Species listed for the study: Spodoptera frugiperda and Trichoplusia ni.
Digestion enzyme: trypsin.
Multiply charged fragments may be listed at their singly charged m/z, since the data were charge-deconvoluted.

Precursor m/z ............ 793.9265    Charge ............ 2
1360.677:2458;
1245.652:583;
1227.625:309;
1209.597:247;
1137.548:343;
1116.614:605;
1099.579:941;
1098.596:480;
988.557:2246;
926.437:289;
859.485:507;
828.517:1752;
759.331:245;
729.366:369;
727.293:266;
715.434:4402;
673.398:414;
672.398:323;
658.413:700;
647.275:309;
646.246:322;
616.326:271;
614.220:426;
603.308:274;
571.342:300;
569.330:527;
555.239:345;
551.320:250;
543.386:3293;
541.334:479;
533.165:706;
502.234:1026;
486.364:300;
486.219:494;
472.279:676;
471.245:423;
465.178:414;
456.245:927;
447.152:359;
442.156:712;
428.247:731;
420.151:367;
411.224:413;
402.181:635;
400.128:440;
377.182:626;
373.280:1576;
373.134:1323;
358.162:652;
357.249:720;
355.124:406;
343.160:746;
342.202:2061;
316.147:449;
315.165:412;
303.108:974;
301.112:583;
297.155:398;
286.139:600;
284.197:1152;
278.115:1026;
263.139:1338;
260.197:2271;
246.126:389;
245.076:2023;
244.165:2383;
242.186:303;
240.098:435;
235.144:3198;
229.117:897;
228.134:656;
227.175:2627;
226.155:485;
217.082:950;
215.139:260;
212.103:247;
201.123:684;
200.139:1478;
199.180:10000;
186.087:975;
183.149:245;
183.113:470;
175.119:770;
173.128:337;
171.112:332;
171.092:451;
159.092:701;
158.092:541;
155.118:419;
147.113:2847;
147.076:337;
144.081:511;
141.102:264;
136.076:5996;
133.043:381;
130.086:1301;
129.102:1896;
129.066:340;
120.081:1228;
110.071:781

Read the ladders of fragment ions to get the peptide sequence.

At charge 2+, a precursor m/z of 793.9265 gives a neutral mass of 1585.838 Da.

In the y series, reading runs from the C-terminus and begins at water plus a proton (19.018):
y1 147.113: +128.095 = K
y2 260.197: +113.084 = L/I
y3 373.280: +113.083 = L/I
y4 486.364: +113.084 = L/I
y5 543.386: +57.022 = G
y6 658.413: +115.027 = D
y7 715.434: +57.021 = G
y8 828.517: +113.083 = L/I
y9 988.557: +160.040 = C(+57.02)
y10 1116.614: +128.057 = Q
y11 1245.652: +129.038 = E
y12 1360.677: +115.025 = D
From the final y ion to the whole peptide (MH+): 226.17 = perhaps L/I + L/I

b series, read from the N-terminus, starting from a proton (1.007):
b2 227.175: +226.168 = perhaps L/I + L/I
b3 342.202: +115.027 = D
b4 471.245: +129.043 = E
b6 759.331: +288.086 = a gap, perhaps C(+57.02) + Q

Combined: <gap 226.168>DEQC(+57.02)LGDGLLLK. These steps give only the mass of each gap. I and L are not distinguished.

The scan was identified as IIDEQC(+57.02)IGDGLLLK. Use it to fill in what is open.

The gap of 226.168 is II, calculated 226.168.
Calculated mass 1585.839 Da; observed 1585.838 Da.

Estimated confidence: very strong
Ion assignments: y1-18 = 129.102, y1-17 = 130.086, C(cam) immonium = 133.043, y1 = 147.113, IG internal = 171.112, a2 = 199.180, ID-28 internal = 201.123, DE-28 internal = 217.082, b2 = 227.175, ID internal = 229.117, y2-18 = 242.186, DE internal = 245.076, y2 = 260.197, GLL internal = 284.197, IGD internal = 286.139, b3 = 342.202, IGDG internal = 343.160, DEQ-18 internal = 355.124, IDE internal = 358.162, DEQ internal = 373.134, y3 = 373.280, QC(+57.02)I internal = 402.181, b4 = 471.245, IDEQ internal = 486.219, y4 = 486.364, DEQC(+57.02) internal = 533.165, y5 = 543.386, y6 = 658.413, y7 = 715.434, b6 = 759.331, y8 = 828.517, y9 = 988.557, y10-18 = 1098.596, y10-17 = 1099.579, y10 = 1116.614, y11 = 1245.652, y12 = 1360.677